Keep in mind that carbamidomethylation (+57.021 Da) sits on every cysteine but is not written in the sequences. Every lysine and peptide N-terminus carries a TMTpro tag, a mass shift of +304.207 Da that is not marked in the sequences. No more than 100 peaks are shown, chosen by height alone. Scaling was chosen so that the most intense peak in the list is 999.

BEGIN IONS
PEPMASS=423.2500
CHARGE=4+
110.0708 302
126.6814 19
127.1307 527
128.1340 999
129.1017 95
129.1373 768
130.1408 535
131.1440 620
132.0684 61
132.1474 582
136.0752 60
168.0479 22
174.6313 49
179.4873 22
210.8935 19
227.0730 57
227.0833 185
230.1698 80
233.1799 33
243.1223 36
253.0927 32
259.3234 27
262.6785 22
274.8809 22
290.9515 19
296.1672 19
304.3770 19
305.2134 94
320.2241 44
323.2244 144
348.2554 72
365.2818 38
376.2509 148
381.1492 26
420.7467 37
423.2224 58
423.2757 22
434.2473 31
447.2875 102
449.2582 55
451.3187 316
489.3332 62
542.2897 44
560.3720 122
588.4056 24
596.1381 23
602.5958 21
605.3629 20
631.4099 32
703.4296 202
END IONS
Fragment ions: y(1) at 451.3187 | b(1) at 376.2509 | b(2) at 489.3332 | b(3) at 588.4056 | b(4) at 703.4296 | b(5)^2+ at 420.7467 | b(6)^2+ at 449.2582 | b(8)^2+ at 542.2897 | a(1) at 348.2554 | int DH at 253.0927 | int DHGA at 381.1492 | H immonium at 110.0708 | cleaved tag at 305.2134 | reporter ion at 127.1307 | reporter ion at 128.1340 | reporter ion at 129.1373 | reporter ion at 130.1408 | reporter ion at 131.1440 | reporter ion at 132.1474
Sequence: ALVDHGADGVK (99%)
Mods: only the fixed ones; Formula: C62[13C]14H126N16[15N]4O22; Explained intensity: 78%; Measured neutral mass: 1688.971 Da; Residues whose order the peaks leave open: A7-D8, G9-V10

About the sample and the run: The peptides result from digestion with trypsin. Mass spectrometer: Orbitrap Exploris 480. Multiply charged fragments may be listed at their singly charged m/z, since the data were charge-deconvoluted.